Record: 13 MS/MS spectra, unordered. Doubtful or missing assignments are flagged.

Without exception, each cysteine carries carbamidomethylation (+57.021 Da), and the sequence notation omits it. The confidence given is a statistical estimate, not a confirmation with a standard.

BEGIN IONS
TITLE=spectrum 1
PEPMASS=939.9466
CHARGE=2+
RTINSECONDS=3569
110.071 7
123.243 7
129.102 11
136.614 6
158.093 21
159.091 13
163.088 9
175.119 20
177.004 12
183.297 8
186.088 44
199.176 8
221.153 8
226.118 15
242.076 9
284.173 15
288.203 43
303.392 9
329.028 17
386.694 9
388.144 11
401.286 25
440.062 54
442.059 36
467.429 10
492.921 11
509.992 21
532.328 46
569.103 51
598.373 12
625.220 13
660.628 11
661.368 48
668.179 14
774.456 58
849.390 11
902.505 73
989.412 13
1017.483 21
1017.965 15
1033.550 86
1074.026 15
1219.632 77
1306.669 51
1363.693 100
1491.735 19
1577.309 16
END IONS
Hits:
* NASDQGSWMQLEMLLR - 0.99
Fragment ions: a2 (158.093), imm W (159.091), y1 (175.119), b2 (186.088), y2 (288.203), b4 (388.144), y3 (401.286), y4 (532.328), y5 (661.368), y6 (774.456), y7 (902.505), y8 (1033.550), y9 (1219.632), y10 (1306.669), y11 (1363.693), y12 (1491.735)

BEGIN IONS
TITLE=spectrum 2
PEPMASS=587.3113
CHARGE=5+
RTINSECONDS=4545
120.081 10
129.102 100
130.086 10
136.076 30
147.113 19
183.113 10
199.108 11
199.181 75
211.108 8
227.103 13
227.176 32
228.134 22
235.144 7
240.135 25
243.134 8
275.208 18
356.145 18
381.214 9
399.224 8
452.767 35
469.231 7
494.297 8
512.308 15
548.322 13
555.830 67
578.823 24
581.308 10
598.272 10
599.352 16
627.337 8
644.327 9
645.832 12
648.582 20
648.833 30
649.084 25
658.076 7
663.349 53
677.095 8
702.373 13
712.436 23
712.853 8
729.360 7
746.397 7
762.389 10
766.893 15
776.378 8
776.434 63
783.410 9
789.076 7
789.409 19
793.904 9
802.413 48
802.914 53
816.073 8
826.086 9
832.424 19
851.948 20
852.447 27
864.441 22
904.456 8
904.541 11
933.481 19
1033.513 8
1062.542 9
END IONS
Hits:
* ILNPEEIEKYVAEIEKEKEENEKK at M+1 - 0.90
Fragment ions: y1-H2O (129.102), y1-NH3 (130.086), imm Y (136.076), y1 (147.113), a2 (199.181), b2 (227.176), y2 (275.208), internal-PEE (356.145), internal-PEEI (469.231), y9^2+ (581.308), internal-PEEIE (598.272), y10^2+ (645.832), y11^2+ (702.373), y12^2+ (766.893), y6 (776.378), y19^3+ (789.076), y19^3+ isotope (789.409), y13-NH3^2+ (793.904), y13^2+ (802.413), y13^2+ isotope (802.914), y14^2+ (851.948), y14^2+ isotope (852.447), y21^3+ (864.441), y15^2+ (933.481), y8 (1033.513)

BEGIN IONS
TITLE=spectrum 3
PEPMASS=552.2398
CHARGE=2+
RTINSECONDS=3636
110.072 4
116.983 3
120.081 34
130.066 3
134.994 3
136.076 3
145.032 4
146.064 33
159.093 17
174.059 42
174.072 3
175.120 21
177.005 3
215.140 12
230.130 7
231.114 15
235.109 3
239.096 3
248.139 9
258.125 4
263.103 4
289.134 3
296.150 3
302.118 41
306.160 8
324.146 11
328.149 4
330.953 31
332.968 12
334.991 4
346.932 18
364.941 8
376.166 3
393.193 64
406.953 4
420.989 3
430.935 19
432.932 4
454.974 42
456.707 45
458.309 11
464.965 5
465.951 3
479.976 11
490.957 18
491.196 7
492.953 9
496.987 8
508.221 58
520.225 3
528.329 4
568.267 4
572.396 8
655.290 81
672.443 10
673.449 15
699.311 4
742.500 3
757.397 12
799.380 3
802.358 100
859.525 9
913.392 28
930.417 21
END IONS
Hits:
* [Acetyl]-MQFFDSMR - 0.99
Fragment ions: imm F (120.081), a1 (146.064), b1 (174.059), y1 (175.120), internal-FD-CO (235.109), internal-FD (263.103), y2-NH3 (289.134), b2 (302.118), y2 (306.160), y5^2+ (328.149), y3-NH3 (376.166), y3 (393.193), y7-H2O^2+ (456.707), y4-NH3 (491.196), y4 (508.221), y5 (655.290), y6 (802.358), y7-NH3 (913.392), y7 (930.417)

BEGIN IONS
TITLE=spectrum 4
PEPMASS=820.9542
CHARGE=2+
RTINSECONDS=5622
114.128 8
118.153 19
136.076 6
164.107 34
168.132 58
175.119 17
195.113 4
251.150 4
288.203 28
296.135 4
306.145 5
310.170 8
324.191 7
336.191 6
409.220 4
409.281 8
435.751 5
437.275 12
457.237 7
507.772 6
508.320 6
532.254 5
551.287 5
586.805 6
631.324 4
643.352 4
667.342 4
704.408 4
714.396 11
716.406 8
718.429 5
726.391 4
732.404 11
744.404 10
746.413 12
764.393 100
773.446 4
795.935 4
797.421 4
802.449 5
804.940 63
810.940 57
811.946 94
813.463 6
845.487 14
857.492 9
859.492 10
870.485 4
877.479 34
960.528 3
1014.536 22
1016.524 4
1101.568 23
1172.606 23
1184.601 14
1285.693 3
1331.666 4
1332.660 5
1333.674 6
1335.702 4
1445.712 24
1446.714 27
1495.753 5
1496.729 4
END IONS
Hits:
* Q[Deamidated]ILIASHLPSYELR - 0.98
Fragment ions: imm Y (136.076), y1 (175.119), internal-HL (251.150), y2 (288.203), internal-ASH (296.135), internal-IASH (409.220), y8^2+ (507.772), y9^2+ (551.287), y10^2+ (586.805), y11^2+ (643.352), y5 (667.342), b7-H2O (746.413), y6 (764.393), prec-H2O^2+ (811.946), y7 (877.479), y8 (1014.536), y9 (1101.568), y10 (1172.606), y11 (1285.693), b12-H2O (1335.702)

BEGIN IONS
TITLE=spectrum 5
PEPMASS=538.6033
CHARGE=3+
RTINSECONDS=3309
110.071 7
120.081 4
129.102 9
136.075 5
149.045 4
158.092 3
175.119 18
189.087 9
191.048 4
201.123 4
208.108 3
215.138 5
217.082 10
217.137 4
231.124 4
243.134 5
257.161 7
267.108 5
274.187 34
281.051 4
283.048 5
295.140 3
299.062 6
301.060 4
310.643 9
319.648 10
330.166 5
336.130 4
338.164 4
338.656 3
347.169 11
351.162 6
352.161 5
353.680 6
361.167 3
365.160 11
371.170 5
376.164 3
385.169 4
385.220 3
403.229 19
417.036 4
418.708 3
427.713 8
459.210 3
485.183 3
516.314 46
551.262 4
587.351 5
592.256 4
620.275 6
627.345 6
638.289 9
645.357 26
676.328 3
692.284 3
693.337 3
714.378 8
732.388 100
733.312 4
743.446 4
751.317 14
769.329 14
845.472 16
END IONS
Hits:
* [Acetyl]-NKHESMISELEVR - 0.98
Fragment ions: imm H (110.071), y1-NH3 (158.092), y1 (175.119), internal-ES-CO (189.087), internal-IS (201.123), internal-EL-CO (215.138), internal-ES (217.082), internal-EL (243.134), a2 (257.161), internal-HE (267.108), y2 (274.187), b5-H2O^2+ (310.643), b5^2+ (319.648), internal-ISE (330.166), b6-H2O^2+ (376.164), b6^2+ (385.169), y3-H2O (385.220), y3 (403.229), internal-SELE (459.210), internal-HESM (485.183), y4 (516.314), b4 (551.262), b5-H2O (620.275), y5-H2O (627.345), b5 (638.289), y5 (645.357), y6-H2O (714.378), y6 (732.388), b6-H2O (751.317), b6 (769.329), y7 (845.472)

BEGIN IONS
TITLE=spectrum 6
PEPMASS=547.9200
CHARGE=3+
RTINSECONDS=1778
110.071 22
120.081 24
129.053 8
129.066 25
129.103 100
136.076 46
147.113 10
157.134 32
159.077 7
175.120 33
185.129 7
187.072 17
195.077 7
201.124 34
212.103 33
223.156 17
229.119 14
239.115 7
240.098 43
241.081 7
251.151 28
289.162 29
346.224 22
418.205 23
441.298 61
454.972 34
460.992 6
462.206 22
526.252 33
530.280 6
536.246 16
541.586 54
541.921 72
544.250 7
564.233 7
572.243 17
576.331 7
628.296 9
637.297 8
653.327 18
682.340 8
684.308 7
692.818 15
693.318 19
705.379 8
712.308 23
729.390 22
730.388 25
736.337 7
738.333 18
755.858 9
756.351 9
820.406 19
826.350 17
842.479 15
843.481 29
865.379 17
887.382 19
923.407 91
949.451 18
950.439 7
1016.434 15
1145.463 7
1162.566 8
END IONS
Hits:
* QQEGFKPNYMENR at M+1 - 0.45
* QQ[Deamidated]EGFKPNYMENR - 0.25
* Q[Deamidated]QEGFKPNYMENR - 0.20
Fragment ions, assuming the first: imm F (120.081), imm Y (136.076), internal-EG-CO (159.077), y1 (175.120), internal-EG (187.072), internal-PN (212.103), b2-H2O (239.115), b2-NH3 (240.098), y2 (289.162), y3 (418.205), y7^2+ (462.206), y8^2+ (526.252), prec-H2O^3+ (541.586), prec-H2O^3+ isotope (541.921), b5-H2O (572.243), y10^2+ (628.296), y11-NH3^2+ (684.308), y11^2+ (692.818), y11^2+ isotope (693.318), y5 (712.308), y6 (826.350), y7 (923.407)

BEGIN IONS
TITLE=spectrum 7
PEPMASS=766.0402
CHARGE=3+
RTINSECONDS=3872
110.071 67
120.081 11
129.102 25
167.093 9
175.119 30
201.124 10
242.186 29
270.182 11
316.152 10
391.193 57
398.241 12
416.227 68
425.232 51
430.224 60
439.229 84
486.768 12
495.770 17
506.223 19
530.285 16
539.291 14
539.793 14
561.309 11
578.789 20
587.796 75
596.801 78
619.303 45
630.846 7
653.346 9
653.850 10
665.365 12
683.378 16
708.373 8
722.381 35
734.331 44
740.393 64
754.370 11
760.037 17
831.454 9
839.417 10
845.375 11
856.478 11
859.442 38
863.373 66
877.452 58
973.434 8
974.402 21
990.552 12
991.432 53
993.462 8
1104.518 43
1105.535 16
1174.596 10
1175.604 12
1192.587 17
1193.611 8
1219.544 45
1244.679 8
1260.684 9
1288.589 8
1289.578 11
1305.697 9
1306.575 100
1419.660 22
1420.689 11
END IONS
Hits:
* [Acetyl]-IRELEGHISDLQEDLDSER - 0.99
Fragment ions: imm H (110.071), y1 (175.119), internal-IS (201.124), internal-ISD (316.152), y3 (391.193), b7-H2O^2+ (430.224), b7^2+ (439.229), b8-H2O^2+ (486.768), b8^2+ (495.770), y4 (506.223), b9-H2O^2+ (530.285), b9^2+ (539.291), b9^2+ isotope (539.793), b10-H2O^2+ (587.796), b10^2+ (596.801), y5 (619.303), b11^2+ (653.346), b11^2+ isotope (653.850), b5-H2O (665.365), b5 (683.378), b12-H2O^2+ (708.373), b6-H2O (722.381), y6 (734.331), b6 (740.393), prec-H2O^3+ (760.037), b7-H2O (859.442), y7 (863.373), b7 (877.452), y8-NH3 (974.402), y8 (991.432), y9 (1104.518), b10 (1192.587), y10 (1219.544), y11 (1306.575), y12 (1419.660)

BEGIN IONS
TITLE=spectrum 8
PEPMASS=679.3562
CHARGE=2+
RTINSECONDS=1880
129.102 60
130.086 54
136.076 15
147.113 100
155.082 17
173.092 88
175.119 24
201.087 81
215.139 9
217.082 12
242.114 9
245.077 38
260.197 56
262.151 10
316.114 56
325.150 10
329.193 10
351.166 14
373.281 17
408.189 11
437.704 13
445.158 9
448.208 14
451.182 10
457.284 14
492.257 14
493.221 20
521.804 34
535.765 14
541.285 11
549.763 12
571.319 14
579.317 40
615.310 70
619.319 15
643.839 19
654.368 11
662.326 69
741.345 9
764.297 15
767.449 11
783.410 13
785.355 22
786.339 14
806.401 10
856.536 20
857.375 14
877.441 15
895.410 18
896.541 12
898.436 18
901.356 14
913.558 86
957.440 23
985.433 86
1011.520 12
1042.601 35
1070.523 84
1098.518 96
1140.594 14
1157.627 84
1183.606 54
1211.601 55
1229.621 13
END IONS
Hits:
* AEDEGGARAQLLK - 0.99
Fragment ions: y1-H2O (129.102), y1-NH3 (130.086), y1 (147.113), a2 (173.092), b2 (201.087), internal-ED-CO (217.082), internal-ED (245.077), y2 (260.197), b3 (316.114), y3 (373.281), b4 (445.158), y9^2+ (457.284), b10^2+ (493.221), y10^2+ (521.804), b11^2+ (549.763), y11^2+ (579.317), y12^2+ (643.839), b8 (786.339), y8 (856.536), b9 (857.375), y9 (913.558), a10 (957.440), b10 (985.433), y10 (1042.601), a11 (1070.523), b11 (1098.518), y11-NH3 (1140.594), y11 (1157.627), a12 (1183.606), b12 (1211.601)

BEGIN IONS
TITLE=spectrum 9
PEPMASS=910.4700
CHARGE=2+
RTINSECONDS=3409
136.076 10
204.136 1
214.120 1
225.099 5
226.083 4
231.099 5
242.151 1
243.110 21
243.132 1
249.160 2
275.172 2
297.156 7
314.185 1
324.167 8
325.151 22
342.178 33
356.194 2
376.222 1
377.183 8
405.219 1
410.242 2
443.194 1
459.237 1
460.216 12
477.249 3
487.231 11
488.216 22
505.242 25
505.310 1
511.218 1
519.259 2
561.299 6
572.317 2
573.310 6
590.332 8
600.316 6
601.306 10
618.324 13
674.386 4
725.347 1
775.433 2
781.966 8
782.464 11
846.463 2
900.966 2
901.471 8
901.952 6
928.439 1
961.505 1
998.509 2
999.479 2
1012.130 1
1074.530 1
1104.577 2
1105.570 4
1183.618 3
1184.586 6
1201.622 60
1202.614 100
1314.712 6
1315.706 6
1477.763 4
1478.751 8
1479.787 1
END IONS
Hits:
* QNVYIPGSN[Deamidated]ATLTNAAGK - 0.75
* QNVYIPGSNATLTNAAGK at M+1 - 0.20
The extra dalton could be deamidation or an isotope peak.
Fragment ions, assuming the first: imm Y (136.076), y2 (204.136), internal-NV (214.120), b2-H2O (225.099), b2-NH3 (226.083), b2 (243.110), y3 (275.172), a3 (314.185), b3-H2O (324.167), b3-NH3 (325.151), b3 (342.178), internal-VYI (376.222), internal-NVY (377.183), a4 (477.249), b4-H2O (487.231), b4-NH3 (488.216), b4 (505.242), y6 (561.299), a5 (590.332), b5-H2O (600.316), b5-NH3 (601.306), b5 (618.324), y7 (674.386), y8 (775.433), y9 (846.463), prec-H2O^2+ (901.471), prec-NH3^2+ (901.952), y10 (961.505), y12 (1105.570), y13-H2O (1184.586), y13 (1202.614), y14 (1315.706), y15 (1478.751)

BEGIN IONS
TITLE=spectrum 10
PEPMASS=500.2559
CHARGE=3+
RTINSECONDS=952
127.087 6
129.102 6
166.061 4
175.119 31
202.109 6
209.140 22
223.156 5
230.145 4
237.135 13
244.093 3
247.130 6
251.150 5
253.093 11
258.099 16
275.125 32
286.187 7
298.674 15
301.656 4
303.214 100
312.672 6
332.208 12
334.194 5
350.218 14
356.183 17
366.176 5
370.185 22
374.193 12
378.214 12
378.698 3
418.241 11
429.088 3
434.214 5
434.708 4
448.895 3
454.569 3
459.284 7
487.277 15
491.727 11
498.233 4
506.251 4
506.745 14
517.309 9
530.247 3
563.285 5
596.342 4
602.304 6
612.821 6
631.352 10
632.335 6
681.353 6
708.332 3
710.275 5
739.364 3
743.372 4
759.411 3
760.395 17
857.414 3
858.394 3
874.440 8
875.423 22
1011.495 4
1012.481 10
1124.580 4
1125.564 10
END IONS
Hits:
* HHVLHDQN[Deamidated]VDKR - 0.70
* HHVLHDQ[Deamidated]NVDKR - 0.25
Positional isomers that this scan does not fully resolve.
Fragment ions, assuming the first: y1 (175.119), internal-HV-CO (209.140), internal-LH-CO (223.156), internal-HV (237.135), internal-DQ (244.093), a2 (247.130), internal-LH (251.150), internal-HD (253.093), b2 (275.125), y2-NH3 (286.187), y2 (303.214), b5^2+ (312.672), internal-HVL (350.218), b3-H2O (356.183), internal-LHD (366.176), b6^2+ (370.185), b3 (374.193), y3 (418.241), b7^2+ (434.214), y11^3+ (454.569), a4 (459.284), b4 (487.277), b8^2+ (491.727), y8-NH3^2+ (498.233), y8^2+ (506.745), y4 (517.309), y9^2+ (563.285), y10^2+ (612.821), y5 (632.335), y11^2+ (681.353), b6 (739.364), y6-NH3 (743.372), y6 (760.395), y7-H2O (857.414), y7-NH3 (858.394), y7 (875.423), y8 (1012.481), y9 (1125.564)

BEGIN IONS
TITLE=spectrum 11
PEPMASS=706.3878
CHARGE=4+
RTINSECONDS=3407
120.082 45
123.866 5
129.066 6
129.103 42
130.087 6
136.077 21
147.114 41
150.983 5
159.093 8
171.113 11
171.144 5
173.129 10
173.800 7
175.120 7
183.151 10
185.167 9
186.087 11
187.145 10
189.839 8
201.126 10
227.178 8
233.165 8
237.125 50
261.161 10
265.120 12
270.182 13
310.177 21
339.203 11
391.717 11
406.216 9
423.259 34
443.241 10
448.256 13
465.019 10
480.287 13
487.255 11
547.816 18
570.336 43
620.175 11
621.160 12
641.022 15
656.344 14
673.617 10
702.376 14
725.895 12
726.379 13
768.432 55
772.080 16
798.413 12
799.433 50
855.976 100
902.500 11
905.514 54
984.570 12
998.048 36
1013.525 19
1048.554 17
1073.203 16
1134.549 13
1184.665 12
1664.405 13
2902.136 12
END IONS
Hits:
* LPQVAM[Oxidation]ATGQVLFQRFFYTKSFVK - 0.90
Fragment ions: imm F (120.082), y1-H2O (129.103), y1-NH3 (130.087), imm Y (136.077), y1 (147.114), internal-VA (171.113), a2 (183.151), internal-GQ (186.087), internal-LF-CO (233.165), internal-YT-CO (237.125), internal-LF (261.161), internal-YT (265.120), b3 (339.203), y4 (480.287), b6 (656.344), y11^2+ (725.895), y19^3+ (772.080), y12^2+ (799.433), y13^2+ (855.976), y14^2+ (905.514), y16^2+ (998.048), b10 (1013.525), y17^2+ (1048.554)

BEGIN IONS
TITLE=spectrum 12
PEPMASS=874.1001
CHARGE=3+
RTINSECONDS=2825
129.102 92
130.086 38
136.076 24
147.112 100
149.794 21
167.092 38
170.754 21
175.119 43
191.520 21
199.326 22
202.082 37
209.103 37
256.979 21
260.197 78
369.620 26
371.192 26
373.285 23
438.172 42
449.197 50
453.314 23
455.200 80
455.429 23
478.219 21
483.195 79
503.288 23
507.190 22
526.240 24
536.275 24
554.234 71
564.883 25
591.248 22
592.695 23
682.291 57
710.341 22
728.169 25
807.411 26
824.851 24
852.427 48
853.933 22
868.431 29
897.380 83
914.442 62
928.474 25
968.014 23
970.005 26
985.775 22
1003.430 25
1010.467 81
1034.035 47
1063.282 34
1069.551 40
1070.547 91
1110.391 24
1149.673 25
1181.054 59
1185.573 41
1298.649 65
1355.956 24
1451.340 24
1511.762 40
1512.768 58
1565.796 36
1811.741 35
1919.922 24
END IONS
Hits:
* NSSGHAQGSAIVNVLDRPGPCQN[Deamidated]LK - 0.95
Fragment ions: y1-H2O (129.102), y1-NH3 (130.086), y1 (147.112), b2 (202.082), internal-HA (209.103), y2 (260.197), b10^2+ (449.197), a5 (455.200), b5 (483.195), y4 (503.288), a6 (526.240), b6 (554.234), b7 (682.291), b17^2+ (853.933), prec-NH3^3+ (868.431), b10 (897.380), y8 (914.442), y18^2+ (970.005), b11 (1010.467), y19^2+ (1034.035), y20^2+ (1069.551), y9 (1070.547), b23^2+ (1181.054), y10 (1185.573), y11 (1298.649), y13 (1511.762), y13 isotope (1512.768)

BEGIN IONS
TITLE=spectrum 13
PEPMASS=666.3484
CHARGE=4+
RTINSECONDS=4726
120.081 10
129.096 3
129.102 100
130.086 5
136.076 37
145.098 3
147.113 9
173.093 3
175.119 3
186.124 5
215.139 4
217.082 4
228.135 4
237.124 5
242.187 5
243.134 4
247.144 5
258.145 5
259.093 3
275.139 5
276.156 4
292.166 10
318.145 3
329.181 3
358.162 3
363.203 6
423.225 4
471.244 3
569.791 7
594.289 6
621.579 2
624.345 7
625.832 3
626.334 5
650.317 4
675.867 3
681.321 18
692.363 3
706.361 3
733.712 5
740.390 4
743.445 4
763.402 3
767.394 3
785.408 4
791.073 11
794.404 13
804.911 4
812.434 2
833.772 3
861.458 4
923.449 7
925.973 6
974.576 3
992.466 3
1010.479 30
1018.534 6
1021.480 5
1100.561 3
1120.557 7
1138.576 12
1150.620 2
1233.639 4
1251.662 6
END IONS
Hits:
* YKATYGKELEEVLKSELSGNFEK - 0.99
Fragment ions: imm F (120.081), y1-H2O (129.102), y1-NH3 (130.086), imm Y (136.076), internal-AT-CO (145.098), y1 (147.113), internal-AT (173.093), internal-GK (186.124), internal-EL-CO (215.139), internal-SE (217.082), internal-LK (242.187), internal-EL (243.134), y2-H2O (258.145), internal-EE (259.093), b2-NH3 (275.139), y2 (276.156), b2 (292.166), internal-EEV (358.162), b3 (363.203), y3 (423.225), b8^2+ (471.244), y10^2+ (569.791), y5 (594.289), y11^2+ (626.334), y12^2+ (675.867), y6 (681.321), b12^2+ (706.361), y19^3+ (733.712), y13^2+ (740.390), y20^3+ (767.394), y21^3+ (791.073), y7 (794.404), y14^2+ (804.911), b7 (812.434), y22^3+ (833.772), y15^2+ (861.458), y8 (923.449), y16^2+ (925.973), y9-H2O (992.466), y9 (1010.479), y18^2+ (1018.534), y10 (1138.576), y11-H2O (1233.639), y11 (1251.662)

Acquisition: Organism of origin: Homo sapiens. Digestion protease: trypsin. Spectra were acquired by HCD fragmentation.